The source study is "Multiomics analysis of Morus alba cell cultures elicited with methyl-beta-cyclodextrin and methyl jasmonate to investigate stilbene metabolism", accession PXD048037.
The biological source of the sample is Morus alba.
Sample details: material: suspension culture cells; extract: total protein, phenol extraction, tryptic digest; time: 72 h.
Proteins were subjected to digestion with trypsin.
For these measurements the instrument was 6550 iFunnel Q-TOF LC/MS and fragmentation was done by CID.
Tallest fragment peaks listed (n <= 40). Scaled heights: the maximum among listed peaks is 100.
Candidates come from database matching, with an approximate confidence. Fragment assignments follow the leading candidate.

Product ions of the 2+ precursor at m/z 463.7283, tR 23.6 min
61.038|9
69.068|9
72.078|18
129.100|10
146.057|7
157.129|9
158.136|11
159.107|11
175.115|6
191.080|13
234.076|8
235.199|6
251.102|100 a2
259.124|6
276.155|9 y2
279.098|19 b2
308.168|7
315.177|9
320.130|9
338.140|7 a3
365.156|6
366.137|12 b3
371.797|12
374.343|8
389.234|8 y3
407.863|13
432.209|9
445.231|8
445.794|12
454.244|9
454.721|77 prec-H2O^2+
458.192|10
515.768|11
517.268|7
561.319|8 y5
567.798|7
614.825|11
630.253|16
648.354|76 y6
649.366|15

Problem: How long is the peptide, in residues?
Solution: Peptide length = 8 residues.

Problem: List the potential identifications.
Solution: DYSTALEK 0.85

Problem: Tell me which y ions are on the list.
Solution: y2, y3, y5 and y6.